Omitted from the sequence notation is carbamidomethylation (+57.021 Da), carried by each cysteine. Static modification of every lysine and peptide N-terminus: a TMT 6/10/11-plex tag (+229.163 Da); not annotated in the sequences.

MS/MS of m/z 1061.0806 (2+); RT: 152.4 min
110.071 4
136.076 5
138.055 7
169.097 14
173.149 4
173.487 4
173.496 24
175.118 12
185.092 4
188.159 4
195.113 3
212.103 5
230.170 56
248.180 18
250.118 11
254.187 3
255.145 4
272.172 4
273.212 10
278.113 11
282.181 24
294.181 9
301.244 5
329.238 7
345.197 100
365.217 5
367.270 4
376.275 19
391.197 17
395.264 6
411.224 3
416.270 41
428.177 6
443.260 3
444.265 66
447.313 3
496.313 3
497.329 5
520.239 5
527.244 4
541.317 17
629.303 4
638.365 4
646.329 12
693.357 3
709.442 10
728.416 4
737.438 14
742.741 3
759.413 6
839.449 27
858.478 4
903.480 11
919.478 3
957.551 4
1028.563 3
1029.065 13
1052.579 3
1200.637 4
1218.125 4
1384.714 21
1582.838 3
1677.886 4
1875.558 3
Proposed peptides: {"DVPPVPSGGEVVLPNYPR": "firm, 99%"}
PTMs: only the fixed ones
Molecular formula: C94[13C]4H154N23[15N]O28
Monoisotopic mass: 2120.1469 Da
Precursor error: -0.1 ppm
Explained intensity: 65%
Cleavages seen: 12 of 17
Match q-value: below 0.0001
Measured neutral mass: 2120.147 Da
Residues the ladder does not order: P6-S7, G8-E10, P14-Y16
Annotation: b1 345.197 | b2 444.265 | tag ion 230.170 | a2 416.270 | y16^2 839.449 | y13 1384.714 | b3 541.317 | b5 737.438 | y5 646.329 | y1 175.118 | NY-CO internal 250.118 | NY internal 278.113 | a5 709.442 | VPP internal 294.181 | PSGGE internal 428.177 | y6 759.413 | imm Y 136.076 | PN internal 212.103 | y7 858.478 | PSGGEV internal 527.244 | y2 272.172 | b4 638.365 | y11 1200.637 | y5-NH3 629.303 | y2-NH3 255.145 | y8 957.551 | PS internal 185.092 | y16 1677.886 | PP internal 195.113

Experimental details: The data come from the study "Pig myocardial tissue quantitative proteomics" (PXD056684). Sampled organism(s): Sus scrofa domesticus. Conditions of this sample: strain: Large White; material: myocardial tissue. Digestion: trypsin. Fragmentation: HCD; instrument: Orbitrap Fusion.